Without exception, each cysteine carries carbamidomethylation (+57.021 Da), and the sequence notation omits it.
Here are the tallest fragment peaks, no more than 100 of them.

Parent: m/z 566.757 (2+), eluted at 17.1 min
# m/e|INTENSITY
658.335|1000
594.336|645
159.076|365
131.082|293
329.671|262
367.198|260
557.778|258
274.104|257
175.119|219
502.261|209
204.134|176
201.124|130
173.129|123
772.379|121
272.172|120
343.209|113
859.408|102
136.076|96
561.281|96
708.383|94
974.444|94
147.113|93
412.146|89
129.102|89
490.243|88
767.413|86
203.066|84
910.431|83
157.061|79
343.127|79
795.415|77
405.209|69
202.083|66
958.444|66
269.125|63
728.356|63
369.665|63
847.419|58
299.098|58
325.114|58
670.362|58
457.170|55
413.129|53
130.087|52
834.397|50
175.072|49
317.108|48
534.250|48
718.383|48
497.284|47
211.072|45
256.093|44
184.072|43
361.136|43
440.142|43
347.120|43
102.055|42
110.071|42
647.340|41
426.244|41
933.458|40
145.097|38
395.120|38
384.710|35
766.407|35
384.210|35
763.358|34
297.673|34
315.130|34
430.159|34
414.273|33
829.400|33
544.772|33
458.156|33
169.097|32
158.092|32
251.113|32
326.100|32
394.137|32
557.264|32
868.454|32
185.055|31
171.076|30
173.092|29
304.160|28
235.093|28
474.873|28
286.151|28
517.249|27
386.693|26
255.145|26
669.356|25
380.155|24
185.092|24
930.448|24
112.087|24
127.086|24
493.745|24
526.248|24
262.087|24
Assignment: SAN(+0.98)SNPAM(+15.99)APR
Conf.: very strong, 99%
Alternatives: nothing close
Modifications: deamidation on N3 and oxidation on M8
Chemical formula: C44H73N15O18S
Share of listed intensity explained: 56%
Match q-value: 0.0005
Neutral mass: 1131.499 Da
Order taken from the database: S1-A2
Fragment annotation:
ion	m/z
y1+	175.119
y2+	272.172
y3+	343.209
y4+	490.243
y5+	561.281
y6+	658.335
y6++	329.671
y7+	772.379
y7++	386.693
y8+	859.408
y9+	974.444
b2+	159.076
b3+	274.104
b4+	361.136
y1-NH3+	158.092
y2-NH3+	255.145
y4-CH4SO+	426.244
y5-CH4SO+	497.284
y6-CH4SO+	594.336
y6-CH4SO++	297.673
y7-CH4SO+	708.383
y8-CH4SO+	795.415
b3-H2O+	256.093
b4-H2O+	343.127
b5-H2O+	457.170
b5-NH3+	458.156
a2+	131.082
int PA	169.097
int N(+0.98)S-CO	175.072
int SN-H2O	184.072
int N(+0.98)S-H2O	185.055
int SN	202.083
int N(+0.98)S	203.066
int N(+0.98)SN-H2O	299.098
int N(+0.98)SN	317.108
imm. R-NH3	112.087

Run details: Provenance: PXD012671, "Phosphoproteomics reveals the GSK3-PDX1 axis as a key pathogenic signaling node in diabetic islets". The study's record names Homo sapiens and Mus musculus. Protease: trypsin. Mass spectrometer: Q Exactive. Fragmentation method: HCD.